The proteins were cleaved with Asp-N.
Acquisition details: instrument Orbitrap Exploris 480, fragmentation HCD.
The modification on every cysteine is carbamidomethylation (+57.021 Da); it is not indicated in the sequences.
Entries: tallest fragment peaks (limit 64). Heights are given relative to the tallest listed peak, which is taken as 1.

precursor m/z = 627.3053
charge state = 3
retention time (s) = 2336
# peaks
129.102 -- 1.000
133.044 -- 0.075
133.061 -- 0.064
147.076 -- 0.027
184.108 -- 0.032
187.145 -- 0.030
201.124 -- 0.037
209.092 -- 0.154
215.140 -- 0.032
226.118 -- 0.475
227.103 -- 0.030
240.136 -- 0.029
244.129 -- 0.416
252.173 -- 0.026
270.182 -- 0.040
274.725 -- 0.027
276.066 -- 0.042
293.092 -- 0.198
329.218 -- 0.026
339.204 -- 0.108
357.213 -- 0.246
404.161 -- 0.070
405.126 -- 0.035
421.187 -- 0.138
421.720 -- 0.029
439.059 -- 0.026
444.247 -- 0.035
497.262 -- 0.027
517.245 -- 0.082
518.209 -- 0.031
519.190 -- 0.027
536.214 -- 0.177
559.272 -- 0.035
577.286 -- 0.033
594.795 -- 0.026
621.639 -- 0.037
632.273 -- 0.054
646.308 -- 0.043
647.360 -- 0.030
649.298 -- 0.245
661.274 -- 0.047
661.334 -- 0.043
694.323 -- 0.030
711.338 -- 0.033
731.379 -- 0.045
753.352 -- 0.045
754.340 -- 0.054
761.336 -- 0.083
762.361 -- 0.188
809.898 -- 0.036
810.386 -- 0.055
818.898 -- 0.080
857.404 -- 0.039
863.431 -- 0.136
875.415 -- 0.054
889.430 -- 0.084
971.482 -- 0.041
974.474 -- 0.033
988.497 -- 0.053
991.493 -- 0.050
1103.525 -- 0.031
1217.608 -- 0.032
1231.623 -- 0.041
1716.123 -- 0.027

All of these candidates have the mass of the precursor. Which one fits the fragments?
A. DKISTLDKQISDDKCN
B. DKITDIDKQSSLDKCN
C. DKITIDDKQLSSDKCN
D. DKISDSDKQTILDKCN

Final answer: D, DKISDSDKQTILDKCN.

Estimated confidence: very strong, 99%
Peak assignments:
- 133.061: y1
- 293.092: y2
- 421.187: y3
- 536.214: y4
- 649.298: y5
- 863.431: y7
- 991.493: y8
- 661.334: y11(2+)
- 762.361: y13(2+)
- 818.898: y14(2+)
- 244.129: b2
- 357.213: b3
- 444.247: b4
- 559.272: b5
- 646.308: b6
- 761.336: b7
- 889.430: b8
- 1231.623: b11
- 276.066: y2-NH3
- 404.161: y3-NH3
- 518.209: y4-H2O
- 519.190: y4-NH3
- 632.273: y5-NH3
- 974.474: y8-NH3
- 753.352: y13-H2O(2+)
- 809.898: y14-H2O(2+)
- 810.386: y14-NH3(2+)
- 226.118: b2-H2O
- 227.103: b2-NH3
- 339.204: b3-H2O
- 329.218: a3
- 621.639: prec-NH3(3+)
- 187.145: TI-CO internal
- 201.124: IS internal
- 215.140: TI internal
- 405.126: SDSD internal
- 517.245: LDKC internal
- 133.044: imm C(cam)